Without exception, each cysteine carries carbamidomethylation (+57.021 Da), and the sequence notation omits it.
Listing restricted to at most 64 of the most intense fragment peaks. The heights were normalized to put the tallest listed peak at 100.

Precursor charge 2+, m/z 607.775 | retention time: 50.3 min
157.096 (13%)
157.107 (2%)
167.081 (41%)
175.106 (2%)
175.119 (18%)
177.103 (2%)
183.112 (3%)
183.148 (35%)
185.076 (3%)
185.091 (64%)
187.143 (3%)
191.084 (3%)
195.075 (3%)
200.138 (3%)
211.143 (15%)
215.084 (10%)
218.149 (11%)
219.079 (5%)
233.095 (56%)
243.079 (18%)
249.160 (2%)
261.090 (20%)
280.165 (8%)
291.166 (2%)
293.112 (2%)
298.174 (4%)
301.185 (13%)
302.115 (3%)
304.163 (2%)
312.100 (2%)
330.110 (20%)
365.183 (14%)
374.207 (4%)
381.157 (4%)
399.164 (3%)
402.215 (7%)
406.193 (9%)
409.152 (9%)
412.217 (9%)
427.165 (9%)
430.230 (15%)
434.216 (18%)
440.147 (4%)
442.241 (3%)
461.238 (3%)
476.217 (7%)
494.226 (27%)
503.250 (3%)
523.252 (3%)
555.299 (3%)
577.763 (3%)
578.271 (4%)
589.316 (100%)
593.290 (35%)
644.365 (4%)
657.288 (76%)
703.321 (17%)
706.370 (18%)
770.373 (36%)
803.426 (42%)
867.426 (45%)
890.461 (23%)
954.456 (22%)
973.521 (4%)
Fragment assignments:
y2	218.149
y3	365.183
y4	494.226
y5	657.288
y6	770.373
y7	867.426
y7^2+	434.216
y8	954.456
b2	261.090
y2-18	200.138
y3-64	301.185
y4-64	430.230
y4-18	476.217
y5-64	593.290
y6-64	706.370
y7-64	803.426
y7-64^2+	402.215
y8-64	890.461
b2-18	243.079
b3-18	330.110
b4-18	427.165
a2	233.095
internal SP-28	157.096
internal SP-18	167.081
internal PL-28	183.148
internal SP	185.091
internal MS-28	191.084
internal PL	211.143
internal MS	219.079
internal SPL-18	280.165
internal YE	293.112
internal SPL	298.174
internal PLY	374.207
internal LYE	406.193
internal YEM[+15.9949]	440.147
internal SPLY	461.238
internal PLYE	503.250
First choice: EMSPLYEM[+15.9949]AK (almost certain)
Modified residues: oxidation on M8 | Theoretical neutral mass: 1213.5359 Da | Explained intensity: 77% | Backbone bonds with an ion: 7 of 9 | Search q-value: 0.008 | Observed mass: 1213.535 Da | Stretches of unproven order: E1-M2, A9-K10

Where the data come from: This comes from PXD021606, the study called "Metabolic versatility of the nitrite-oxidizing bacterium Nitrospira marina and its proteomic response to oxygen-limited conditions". Sampled organism(s): Nitrospira marina Nb-295. Sample conditions: strain: Nb-295; material: cells. Proteolysis was carried out with trypsin. What were the spectra measured on? Q Exactive.